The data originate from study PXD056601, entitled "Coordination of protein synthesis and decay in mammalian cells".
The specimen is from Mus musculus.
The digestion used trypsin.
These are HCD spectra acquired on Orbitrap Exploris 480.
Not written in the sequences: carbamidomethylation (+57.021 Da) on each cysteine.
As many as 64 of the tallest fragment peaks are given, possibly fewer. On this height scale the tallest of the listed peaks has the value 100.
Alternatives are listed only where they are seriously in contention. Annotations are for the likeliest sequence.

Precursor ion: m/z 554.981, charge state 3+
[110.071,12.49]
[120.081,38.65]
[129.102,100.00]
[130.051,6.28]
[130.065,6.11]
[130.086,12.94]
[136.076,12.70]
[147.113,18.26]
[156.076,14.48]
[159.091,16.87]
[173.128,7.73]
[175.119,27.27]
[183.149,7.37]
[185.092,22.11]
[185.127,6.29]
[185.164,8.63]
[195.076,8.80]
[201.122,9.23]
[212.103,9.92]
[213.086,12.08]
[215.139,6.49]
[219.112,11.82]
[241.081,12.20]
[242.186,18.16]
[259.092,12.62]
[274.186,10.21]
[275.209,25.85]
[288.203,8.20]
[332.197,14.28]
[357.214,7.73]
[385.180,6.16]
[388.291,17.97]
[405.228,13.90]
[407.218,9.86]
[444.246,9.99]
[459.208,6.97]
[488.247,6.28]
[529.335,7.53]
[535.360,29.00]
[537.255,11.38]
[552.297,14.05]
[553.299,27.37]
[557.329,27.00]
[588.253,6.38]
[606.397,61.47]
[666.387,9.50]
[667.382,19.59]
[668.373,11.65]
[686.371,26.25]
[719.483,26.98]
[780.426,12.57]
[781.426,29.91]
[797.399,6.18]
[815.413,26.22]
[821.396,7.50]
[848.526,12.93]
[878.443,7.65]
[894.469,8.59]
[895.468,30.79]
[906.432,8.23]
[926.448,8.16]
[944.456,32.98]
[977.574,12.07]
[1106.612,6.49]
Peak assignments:
- 147.113: y1
- 275.209: y2
- 388.291: y3
- 535.360: y4
- 606.397: y5
- 719.483: y6
- 848.526: y7
- 977.574: y8
- 1106.612: y9
- 357.214: b3
- 444.246: b4
- 557.329: b5
- 686.371: b6
- 815.413: b7
- 944.456: b8
- 129.102: y1-H2O
- 130.086: y1-NH3
- 797.399: b7-H2O
- 926.448: b8-H2O
- 529.335: a5
- 173.128: int. SL-CO
- 185.127: int. IA
- 201.122: int. SL
- 219.112: int. AF
- 241.081: int. Q[+0.9840]E-H2O
- 242.186: int. LK
- 259.092: int. Q[+0.9840]E
- 332.197: int. IAF
- 459.208: int. ESLQ[+0.9840]
- 120.081: immonium F
Ranking:
  KVESLQ[+0.9840]EEIAFLKK - 0.99
Modifications: deamidation on Q6
Elemental formula: C76H127N17O24
Calculated mass: 1661.9240 Da
Explained intensity: 59%
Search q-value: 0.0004
Protein: Vimentin (Vim, P20152)
Residues: 223-236
Protein's organism: Mus musculus
Observed mass: 1661.921 Da
Order not fixed by the main ion series: K1-E3